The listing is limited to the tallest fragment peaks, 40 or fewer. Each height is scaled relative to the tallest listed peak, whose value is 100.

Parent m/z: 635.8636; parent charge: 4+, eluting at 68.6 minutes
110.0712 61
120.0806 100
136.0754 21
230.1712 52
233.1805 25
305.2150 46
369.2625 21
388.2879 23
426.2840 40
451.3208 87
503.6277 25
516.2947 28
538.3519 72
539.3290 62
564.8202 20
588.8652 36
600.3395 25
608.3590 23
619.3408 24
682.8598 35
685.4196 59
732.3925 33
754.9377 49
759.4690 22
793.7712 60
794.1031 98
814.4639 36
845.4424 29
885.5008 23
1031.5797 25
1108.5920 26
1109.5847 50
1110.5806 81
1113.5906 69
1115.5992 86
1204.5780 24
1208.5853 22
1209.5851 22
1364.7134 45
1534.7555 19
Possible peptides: no reliable match
Observed mass: 2539.425 Da

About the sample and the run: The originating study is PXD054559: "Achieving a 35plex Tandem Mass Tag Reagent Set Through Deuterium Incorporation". Sample organism: Homo sapiens. Sample conditions: material: cells. Proteins were digested with trypsin. The fragmentation method was HCD.